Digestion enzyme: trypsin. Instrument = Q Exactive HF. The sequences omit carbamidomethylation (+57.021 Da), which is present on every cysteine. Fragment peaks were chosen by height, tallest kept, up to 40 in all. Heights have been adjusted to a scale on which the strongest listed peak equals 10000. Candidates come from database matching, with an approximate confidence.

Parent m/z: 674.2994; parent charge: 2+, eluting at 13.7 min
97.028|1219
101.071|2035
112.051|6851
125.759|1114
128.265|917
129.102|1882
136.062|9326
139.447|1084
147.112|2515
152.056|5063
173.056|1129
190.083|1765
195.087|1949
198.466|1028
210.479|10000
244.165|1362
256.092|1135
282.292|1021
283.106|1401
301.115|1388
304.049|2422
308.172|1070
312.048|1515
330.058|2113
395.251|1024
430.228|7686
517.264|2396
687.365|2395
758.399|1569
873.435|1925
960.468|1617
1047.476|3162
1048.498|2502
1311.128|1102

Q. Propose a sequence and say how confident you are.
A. DGQSSDAGLSPGEK, good

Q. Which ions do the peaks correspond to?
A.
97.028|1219 [unknown]
101.071|2035 [Imm-Q]
112.051|6851 [unknown]
125.759|1114 [unknown]
128.265|917 [unknown]
129.102|1882 [y1-H2O]
136.062|9326 [unknown]
139.447|1084 [unknown]
147.112|2515 [y1]
152.056|5063 [unknown]
173.056|1129 [b2]
190.083|1765 [unknown]
195.087|1949 [unknown]
198.466|1028 [unknown]
210.479|10000 [unknown]
244.165|1362 [unknown]
256.092|1135 [unknown]
282.292|1021 [unknown]
283.106|1401 [b3-H2O]
301.115|1388 [b3]
304.049|2422 [unknown]
308.172|1070 [unknown]
312.048|1515 [unknown]
330.058|2113 [unknown]
395.251|1024 [unknown]
430.228|7686 [y4]
517.264|2396 [y5]
687.365|2395 [y7]
758.399|1569 [y8]
873.435|1925 [y9]
960.468|1617 [y10]
1047.476|3162 [y11]
1048.498|2502 [unknown]
1311.128|1102 [unknown]

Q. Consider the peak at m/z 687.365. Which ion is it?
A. Peak at m/z 687.365, assigned y7: the last 7 residues (GLSPGEK), charge 1+.

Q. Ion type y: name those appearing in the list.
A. y1, y4, y5, y7, y8, y9, y10 and y11.

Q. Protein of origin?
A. Creatinase domain-containing protein (TGME49_261600, S8GLZ3), residues 166 to 179.

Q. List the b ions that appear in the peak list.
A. b2 and b3.